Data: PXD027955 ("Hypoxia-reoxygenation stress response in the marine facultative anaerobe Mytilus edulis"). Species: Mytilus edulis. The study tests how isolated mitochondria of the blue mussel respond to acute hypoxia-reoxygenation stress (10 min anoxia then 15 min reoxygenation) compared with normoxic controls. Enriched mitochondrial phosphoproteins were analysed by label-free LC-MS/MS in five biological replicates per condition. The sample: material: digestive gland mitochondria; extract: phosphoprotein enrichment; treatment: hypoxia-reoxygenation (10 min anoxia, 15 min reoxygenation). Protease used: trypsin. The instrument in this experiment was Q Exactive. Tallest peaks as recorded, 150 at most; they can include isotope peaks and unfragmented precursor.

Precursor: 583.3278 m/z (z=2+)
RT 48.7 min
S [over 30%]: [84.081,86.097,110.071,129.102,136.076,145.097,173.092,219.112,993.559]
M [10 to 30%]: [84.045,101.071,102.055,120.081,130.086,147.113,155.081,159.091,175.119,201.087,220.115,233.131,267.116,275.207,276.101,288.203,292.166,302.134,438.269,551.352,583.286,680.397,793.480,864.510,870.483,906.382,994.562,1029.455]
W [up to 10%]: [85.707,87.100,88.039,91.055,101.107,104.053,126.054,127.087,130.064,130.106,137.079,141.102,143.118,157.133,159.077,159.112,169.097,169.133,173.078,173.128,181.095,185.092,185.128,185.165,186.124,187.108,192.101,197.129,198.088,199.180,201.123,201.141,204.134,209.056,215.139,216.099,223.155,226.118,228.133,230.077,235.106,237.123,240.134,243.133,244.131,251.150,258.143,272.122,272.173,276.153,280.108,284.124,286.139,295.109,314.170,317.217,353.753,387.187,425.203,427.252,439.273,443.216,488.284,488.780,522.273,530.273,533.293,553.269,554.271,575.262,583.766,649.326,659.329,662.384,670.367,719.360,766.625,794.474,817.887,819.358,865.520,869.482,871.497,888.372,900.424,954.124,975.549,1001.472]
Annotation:
  84.045 immonium E-H2O
  84.081 immonium K-NH3
  86.097 immonium L/I
  87.100 immonium L/I iso1
  101.107 immonium K
  102.055 immonium E
  129.102 y1-H2O
  130.086 y1-NH3
  130.106 y1-H2O iso1
  136.076 immonium Y
  137.079 immonium Y iso1
  145.097 a2
  147.113 y1
  155.081 b2-H2O
  173.092 b2
  272.122 internal AEA
  275.207 y2
  284.124 b3-H2O
  302.134 b3
  314.170 internal EAL
  427.252 internal ALEL
  438.269 y3
  439.273 y3 iso1
  443.216 internal EALE
  551.352 y4
  662.384 y5-H2O
  680.397 y5
  793.480 y6
  864.510 y7
  865.520 y7 iso1
  975.549 y8-H2O
  993.559 y8
  994.562 y8 iso1
Interpretation: TAEALELYKK
Chance of being right: 99%
Other possibilities: nothing close
Formula: C53H88N12O17
Theoretical neutral mass: 1164.6390 Da
Precursor mass error: +1.7 ppm
Observed mass: 1164.641 Da
Residues whose order the peaks leave open: T1-A2